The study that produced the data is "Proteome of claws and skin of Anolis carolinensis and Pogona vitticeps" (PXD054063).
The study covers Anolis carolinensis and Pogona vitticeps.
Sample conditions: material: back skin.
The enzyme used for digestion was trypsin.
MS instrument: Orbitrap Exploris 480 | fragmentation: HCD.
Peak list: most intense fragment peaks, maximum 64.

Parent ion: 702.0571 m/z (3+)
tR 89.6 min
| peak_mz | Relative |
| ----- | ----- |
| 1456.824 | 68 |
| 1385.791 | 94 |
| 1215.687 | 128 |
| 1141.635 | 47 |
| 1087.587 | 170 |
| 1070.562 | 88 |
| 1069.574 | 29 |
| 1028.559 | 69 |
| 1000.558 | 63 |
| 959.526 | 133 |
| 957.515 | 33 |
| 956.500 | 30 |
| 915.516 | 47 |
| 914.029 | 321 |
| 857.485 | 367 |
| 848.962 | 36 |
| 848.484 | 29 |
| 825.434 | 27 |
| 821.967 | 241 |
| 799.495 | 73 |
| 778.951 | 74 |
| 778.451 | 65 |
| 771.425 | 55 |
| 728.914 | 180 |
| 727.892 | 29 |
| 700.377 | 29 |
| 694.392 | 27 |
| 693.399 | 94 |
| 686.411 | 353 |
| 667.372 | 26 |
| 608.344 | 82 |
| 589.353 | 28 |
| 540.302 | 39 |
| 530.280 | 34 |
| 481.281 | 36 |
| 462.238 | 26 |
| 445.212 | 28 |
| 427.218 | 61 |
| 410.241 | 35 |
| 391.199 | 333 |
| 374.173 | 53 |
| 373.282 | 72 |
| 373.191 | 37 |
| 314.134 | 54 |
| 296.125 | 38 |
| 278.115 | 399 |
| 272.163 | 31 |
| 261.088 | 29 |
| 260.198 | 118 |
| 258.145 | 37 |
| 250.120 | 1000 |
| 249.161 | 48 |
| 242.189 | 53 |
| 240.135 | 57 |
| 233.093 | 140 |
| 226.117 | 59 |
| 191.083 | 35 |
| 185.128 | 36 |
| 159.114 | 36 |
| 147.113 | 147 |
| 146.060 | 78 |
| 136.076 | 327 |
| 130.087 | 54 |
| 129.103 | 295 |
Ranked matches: {"NYLASVAGLKQC[Carbamidomethyl]LPSELLK": "99%"}
Modifications: carbamidomethylation on C12 | Molecular formula: C94H158N24O28S | Precursor error: +4.6 ppm | Matched intensity: 87% | Bond coverage: 15 of 18 | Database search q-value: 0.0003 | Residues whose order the peaks leave open: N1-Y2, G8-L9, S15-E16
Assignments:
| m/z | ion |
|---|---|
| 147.113 | y1 |
| 260.198 | y2 |
| 373.282 | y3 |
| 589.353 | y5 |
| 686.411 | y6 |
| 799.495 | y7 |
| 959.526 | y8 |
| 1087.587 | y9 |
| 1215.687 | y10 |
| 608.344 | y10^2 |
| 1385.791 | y12 |
| 693.399 | y12^2 |
| 1456.824 | y13 |
| 728.914 | y13^2 |
| 778.451 | y14^2 |
| 821.967 | y15^2 |
| 857.485 | y16^2 |
| 914.029 | y17^2 |
| 278.115 | b2 |
| 391.199 | b3 |
| 462.238 | b4 |
| 129.103 | y1-H2O |
| 130.087 | y1-NH3 |
| 242.189 | y2-H2O |
| 1069.574 | y9-H2O |
| 1070.562 | y9-NH3 |
| 848.484 | y16-H2O^2 |
| 261.088 | b2-NH3 |
| 373.191 | b3-H2O |
| 374.173 | b3-NH3 |
| 445.212 | b4-NH3 |
| 1000.558 | b10-NH3 |
| 250.120 | a2 |
| 185.128 | internal LA |
| 240.135 | internal ASV-H2O |
| 258.145 | internal ASV |
| 272.163 | internal LAS |
| 296.125 | internal PSE-H2O |
| 314.134 | internal PSE |
| 427.218 | internal LPSE |
| 530.280 | internal LKQC[Carbamidomethyl] |
| 540.302 | internal PSELL |
| 136.076 | imm. Y |
| 778.951 | y14^2 13C |